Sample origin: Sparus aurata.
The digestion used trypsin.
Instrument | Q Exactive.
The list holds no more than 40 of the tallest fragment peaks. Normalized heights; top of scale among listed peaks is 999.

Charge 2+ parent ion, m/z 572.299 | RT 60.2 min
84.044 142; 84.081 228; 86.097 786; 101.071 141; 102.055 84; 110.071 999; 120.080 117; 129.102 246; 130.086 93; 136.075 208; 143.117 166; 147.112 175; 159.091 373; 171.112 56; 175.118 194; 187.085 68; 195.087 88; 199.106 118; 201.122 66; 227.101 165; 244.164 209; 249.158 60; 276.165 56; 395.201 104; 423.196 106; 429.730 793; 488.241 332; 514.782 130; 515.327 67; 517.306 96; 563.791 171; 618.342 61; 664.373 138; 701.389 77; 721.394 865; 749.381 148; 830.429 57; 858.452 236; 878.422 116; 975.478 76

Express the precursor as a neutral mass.
The m/z less the proton mass (1.00728), all multiplied by 2, is 1142.583 Da.

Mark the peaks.
110.071 is immonium H, 721.394 is y6+, 429.730 is y7++, 86.097 is immonium L/I, 858.452 is y7+, 175.118 is y1+, 143.117 is internal-GL-CO, 84.044 is immonium Q-NH3, 101.071 is immonium Q, 664.373 is y5+, 514.782 is y9++, 120.080 is immonium F, 423.196 is b4+, 395.201 is a4+, 517.306 is y4+, 195.087 is internal-HG, 171.112 is internal-GL, 276.165 is y2+

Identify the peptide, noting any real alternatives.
{"DGLHGFQITR": "firm"}

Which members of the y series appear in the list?
y1, y2, y4, y5, y6, y7 and y9.

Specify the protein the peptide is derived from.
Hemopexin (hpxb, A0A671UCQ0), residues 278 to 287.

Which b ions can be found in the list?
b4.